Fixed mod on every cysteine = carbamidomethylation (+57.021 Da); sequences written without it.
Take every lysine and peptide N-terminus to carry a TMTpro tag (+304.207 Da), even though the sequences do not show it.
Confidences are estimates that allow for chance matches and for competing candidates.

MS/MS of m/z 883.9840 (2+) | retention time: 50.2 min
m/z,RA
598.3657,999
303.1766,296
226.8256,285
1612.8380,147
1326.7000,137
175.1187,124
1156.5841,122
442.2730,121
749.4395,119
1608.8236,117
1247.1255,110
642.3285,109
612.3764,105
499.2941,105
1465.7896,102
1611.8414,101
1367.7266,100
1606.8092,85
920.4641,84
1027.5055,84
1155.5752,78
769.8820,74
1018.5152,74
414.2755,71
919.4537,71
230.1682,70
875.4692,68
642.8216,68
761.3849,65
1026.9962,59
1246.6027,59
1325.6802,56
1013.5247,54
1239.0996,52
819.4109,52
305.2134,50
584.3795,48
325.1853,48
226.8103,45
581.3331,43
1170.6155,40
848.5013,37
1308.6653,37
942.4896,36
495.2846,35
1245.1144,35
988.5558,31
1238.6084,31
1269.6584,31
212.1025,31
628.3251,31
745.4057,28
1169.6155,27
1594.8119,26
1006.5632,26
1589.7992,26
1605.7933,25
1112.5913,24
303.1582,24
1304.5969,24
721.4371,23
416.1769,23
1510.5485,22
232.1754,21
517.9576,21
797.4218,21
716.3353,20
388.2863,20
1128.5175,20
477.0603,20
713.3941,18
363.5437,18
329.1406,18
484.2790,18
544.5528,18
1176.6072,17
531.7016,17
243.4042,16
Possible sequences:
1. HGIHVGTPVFDGAR (99%)
PTMs: only the fixed ones; Calculated monoisotopic mass: 1765.9548 Da; Bonds covered: 8 of 13; From protein: DNA-directed RNA polymerase subunit beta (rpoB, Q6MJ09); Species: Bdellovibrio bacteriovorus; Observed mass: 1765.953 Da; Order not shown by the fragments: G6-T7, P8-D11, G12-A13
Annotation: y1 175.1187 | y3 303.1766 | y7 761.3849 | y9 919.4537 | y10 1018.5152 | y11 1155.5752 | y13 1325.6802 | b1 442.2730 | b2 499.2941 | b3 612.3764 | b4 749.4395 | b5 848.5013 | b7 1006.5632 | y13-NH3 1308.6653 | b7-H2O 988.5558 | a1 414.2755 | a3 584.3795 | a4 721.4371 | precursor-NH3^2+ 875.4692 | whole tag 305.2134

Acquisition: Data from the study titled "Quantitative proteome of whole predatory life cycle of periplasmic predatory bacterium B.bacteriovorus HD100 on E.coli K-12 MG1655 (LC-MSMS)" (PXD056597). The biological material was derived from Bdellovibrio bacteriovorus HD100. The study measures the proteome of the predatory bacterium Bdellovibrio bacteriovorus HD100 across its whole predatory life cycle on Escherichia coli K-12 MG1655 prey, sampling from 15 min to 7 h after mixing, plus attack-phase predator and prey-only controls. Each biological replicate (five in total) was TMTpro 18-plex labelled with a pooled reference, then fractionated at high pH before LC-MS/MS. Experimental condition: strain: HD100 and K-12 MG1655; material: cell pellet; genotype: wild type; medium: Ca/HEPES buffer. Digested with trypsin. Acquisition was done on Orbitrap Fusion Lumos.